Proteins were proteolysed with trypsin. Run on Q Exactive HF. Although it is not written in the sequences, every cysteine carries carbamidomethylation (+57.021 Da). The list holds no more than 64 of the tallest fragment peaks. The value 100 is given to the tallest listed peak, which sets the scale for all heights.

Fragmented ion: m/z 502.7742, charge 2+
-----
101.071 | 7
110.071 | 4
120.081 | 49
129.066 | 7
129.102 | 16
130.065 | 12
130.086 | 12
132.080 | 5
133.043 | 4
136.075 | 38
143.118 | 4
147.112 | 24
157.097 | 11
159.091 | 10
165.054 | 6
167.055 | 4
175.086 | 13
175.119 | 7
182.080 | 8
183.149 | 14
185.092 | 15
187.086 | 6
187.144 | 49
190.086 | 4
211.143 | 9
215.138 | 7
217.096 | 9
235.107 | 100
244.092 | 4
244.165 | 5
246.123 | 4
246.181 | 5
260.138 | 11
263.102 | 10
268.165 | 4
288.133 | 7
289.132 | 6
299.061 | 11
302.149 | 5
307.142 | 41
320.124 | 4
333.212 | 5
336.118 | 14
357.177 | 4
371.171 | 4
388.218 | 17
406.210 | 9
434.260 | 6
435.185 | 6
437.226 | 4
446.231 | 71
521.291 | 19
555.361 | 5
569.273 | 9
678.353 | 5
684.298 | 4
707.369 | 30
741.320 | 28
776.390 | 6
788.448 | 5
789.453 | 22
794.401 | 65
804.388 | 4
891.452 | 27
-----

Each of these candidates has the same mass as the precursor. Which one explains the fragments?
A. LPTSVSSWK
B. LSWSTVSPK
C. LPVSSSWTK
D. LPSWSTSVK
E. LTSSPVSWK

Choice D, LPSWSTSVK. Matched ions (b and y): 5 for A, 4 for B, 5 for C, 10 for D and 4 for E.

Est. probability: 99%
Fragment assignments: 147.11 y1+; 246.18 y2+; 333.21 y3+; 434.26 y4+; 521.29 y5+; 707.37 y6+; 794.40 y7+; 891.45 y8+; 446.23 y8++; 211.14 b2+; 129.10 y1-H2O+; 130.09 y1-NH3+; 776.39 y7-H2O+; 437.23 y8-H2O++; 183.15 a2+; 371.17 int. PSW; 159.09 imm(W)